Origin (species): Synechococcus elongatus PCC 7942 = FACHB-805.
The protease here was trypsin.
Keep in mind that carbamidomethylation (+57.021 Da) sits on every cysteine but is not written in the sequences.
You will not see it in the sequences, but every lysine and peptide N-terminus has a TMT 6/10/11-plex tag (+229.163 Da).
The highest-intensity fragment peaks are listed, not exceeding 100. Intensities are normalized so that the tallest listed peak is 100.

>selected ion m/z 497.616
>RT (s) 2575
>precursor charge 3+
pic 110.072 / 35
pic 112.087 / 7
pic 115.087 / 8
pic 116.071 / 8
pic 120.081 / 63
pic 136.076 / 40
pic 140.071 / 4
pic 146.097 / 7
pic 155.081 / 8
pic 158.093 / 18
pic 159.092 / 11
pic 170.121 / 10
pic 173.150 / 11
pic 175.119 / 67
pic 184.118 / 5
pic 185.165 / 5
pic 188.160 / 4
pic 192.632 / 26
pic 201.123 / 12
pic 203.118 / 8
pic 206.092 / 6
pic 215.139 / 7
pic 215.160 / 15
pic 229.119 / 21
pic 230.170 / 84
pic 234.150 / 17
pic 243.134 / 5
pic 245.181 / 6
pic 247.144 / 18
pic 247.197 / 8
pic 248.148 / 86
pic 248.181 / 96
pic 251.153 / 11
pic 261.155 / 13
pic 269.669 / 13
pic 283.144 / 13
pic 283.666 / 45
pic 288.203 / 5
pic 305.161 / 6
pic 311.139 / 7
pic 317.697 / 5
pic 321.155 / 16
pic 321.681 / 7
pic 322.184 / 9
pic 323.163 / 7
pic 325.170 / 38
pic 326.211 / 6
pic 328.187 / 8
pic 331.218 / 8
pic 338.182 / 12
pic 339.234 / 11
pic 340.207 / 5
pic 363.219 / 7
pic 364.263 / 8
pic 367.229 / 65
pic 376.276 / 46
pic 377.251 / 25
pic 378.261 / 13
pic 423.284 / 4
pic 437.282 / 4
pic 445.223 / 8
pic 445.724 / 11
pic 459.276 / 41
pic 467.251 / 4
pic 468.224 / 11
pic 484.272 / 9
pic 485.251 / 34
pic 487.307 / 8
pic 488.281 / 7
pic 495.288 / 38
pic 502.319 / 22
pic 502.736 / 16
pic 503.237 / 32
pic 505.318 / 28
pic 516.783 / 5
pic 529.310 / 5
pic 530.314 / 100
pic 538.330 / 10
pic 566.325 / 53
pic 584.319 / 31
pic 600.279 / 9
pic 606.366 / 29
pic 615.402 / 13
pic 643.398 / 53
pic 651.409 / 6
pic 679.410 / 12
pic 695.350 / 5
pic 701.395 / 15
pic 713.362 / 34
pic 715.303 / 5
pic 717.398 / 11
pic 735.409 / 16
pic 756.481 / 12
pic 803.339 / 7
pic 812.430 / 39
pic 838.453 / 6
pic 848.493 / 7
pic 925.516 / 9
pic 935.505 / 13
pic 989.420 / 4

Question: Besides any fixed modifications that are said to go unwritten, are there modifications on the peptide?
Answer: No.

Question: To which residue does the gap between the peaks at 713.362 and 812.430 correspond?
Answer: Gap: 99.068 | Match: valine (V) | Residue mass: 99.068

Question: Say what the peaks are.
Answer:
m/z 175.119: y1
m/z 338.182: y2
m/z 485.251: y3
m/z 584.319: y4
m/z 713.362: y5
m/z 812.430: y6
m/z 925.516: y7
m/z 367.229: b1
m/z 184.118: b1^2
m/z 495.288: b2
m/z 248.148: b2^2
m/z 566.325: b3
m/z 283.666: b3^2
m/z 679.410: b4
m/z 340.207: b4^2
m/z 158.093: y1-17
m/z 321.155: y2-17
m/z 468.224: y3-17
m/z 695.350: y5-18
m/z 339.234: a1
m/z 538.330: a3
m/z 328.187: int VEV
m/z 110.072: imm(H)
m/z 112.087: imm(R-17)
m/z 120.081: imm(F)
m/z 136.076: imm(Y)
m/z 230.170: whole tag

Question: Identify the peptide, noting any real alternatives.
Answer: {"HQAIVEVFYR": 0.99}
Looks chimeric with: TQAILETEK/3 at m/z 497.63, with y1 376.276, b2 459.276, y2 505.318, b3 530.314, y3 606.366, b4 643.398, y4 735.409, b5 756.481, y5 848.493